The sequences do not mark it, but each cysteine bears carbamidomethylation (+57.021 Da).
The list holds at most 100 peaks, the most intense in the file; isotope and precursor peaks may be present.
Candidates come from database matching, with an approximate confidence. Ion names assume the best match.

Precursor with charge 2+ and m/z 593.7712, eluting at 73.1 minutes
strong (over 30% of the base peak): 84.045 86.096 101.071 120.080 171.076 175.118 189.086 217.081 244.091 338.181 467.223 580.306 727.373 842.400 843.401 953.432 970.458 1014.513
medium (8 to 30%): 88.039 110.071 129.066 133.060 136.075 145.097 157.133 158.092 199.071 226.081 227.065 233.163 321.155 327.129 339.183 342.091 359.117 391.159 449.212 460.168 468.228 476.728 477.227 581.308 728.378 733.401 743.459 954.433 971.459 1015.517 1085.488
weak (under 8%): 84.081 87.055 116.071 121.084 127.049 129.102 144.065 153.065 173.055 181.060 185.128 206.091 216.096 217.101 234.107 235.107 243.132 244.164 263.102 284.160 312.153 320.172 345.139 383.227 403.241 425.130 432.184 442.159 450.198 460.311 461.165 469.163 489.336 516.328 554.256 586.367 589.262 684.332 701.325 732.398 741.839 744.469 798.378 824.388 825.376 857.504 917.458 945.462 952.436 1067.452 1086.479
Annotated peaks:
  727.373 y5
  338.181 y2
  842.400 y6
  86.096 L/I immonium
  580.306 y4
  467.223 y3
  120.080 F immonium
  101.071 Q immonium
  970.458 y7
  175.118 y1
  217.081 b2
  189.086 a2
  953.432 y7-NH3
  843.401 y6 isotope
  84.045 E-H2O immonium
  244.091 DQ internal
  728.378 y5 isotope
  476.728 y7-H2O(2+)
  971.459 y7 isotope
  1085.488 y8
  321.155 y2-NH3
  468.228 y3 isotope
  359.117 DQD internal
  199.071 b2-H2O
  581.308 y4 isotope
  954.433 y7-NH3 isotope
  158.092 y1-NH3
  339.183 y2 isotope
  88.039 D immonium
  477.227 y7-H2O(2+) isotope
  391.159 QDF internal
  449.212 y3-H2O
  136.075 Y immonium
  327.129 b3-H2O
  460.168 b4
  263.102 DF internal
  450.198 y3-NH3
  243.132 IE internal
  216.096 DQ-CO internal
  442.159 b4-H2O
  235.107 DF-CO internal
  825.376 y6-NH3
  121.084 F immonium isotope
  345.139 b3
  824.388 y6-H2O
  320.172 y2-H2O
Peptide candidates: {"TDQDFIEYR": "99%"}
PTMs: none
Chemical formula: C52H75N13O19
Calculated mass: 1185.5302 Da
Precursor mass error: -2.0 ppm
Share of listed intensity explained: 76%
Bond coverage: 8 of 8
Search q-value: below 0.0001

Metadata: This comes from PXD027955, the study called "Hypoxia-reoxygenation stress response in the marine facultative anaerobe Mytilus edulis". The analysed material came from Mytilus edulis. Peptides were generated by digestion with trypsin. Analysis was carried out on Q Exactive.